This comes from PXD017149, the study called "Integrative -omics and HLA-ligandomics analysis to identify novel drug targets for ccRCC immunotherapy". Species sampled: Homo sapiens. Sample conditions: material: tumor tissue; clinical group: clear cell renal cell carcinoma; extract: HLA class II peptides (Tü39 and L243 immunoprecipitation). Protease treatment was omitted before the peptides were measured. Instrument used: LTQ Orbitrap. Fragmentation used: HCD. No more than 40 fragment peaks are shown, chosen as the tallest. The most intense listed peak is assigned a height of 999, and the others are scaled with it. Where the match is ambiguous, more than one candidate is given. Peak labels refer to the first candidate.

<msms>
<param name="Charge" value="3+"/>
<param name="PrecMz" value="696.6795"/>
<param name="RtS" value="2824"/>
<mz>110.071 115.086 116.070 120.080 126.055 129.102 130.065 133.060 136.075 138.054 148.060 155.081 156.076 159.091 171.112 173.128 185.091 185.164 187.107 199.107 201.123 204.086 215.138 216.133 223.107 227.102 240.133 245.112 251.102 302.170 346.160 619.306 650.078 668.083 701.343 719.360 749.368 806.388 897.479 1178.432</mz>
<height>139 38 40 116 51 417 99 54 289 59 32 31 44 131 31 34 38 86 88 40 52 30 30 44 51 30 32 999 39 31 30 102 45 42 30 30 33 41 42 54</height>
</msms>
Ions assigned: y1 = 148.060; y2 = 245.112; y3 = 346.160; b2 = 216.133; y2-H2O = 227.102; b2-NH3 = 199.107; b15-H2O++ = 806.388; LS-CO internal = 173.128; LS internal = 201.123; LT internal = 215.138; SY-CO internal = 223.107; SY internal = 251.102; SLT internal = 302.170; imm(Y) = 136.075
Sequence: SKQSNNKYAASSYLSLTPE, 0.60 or anything else, 0.40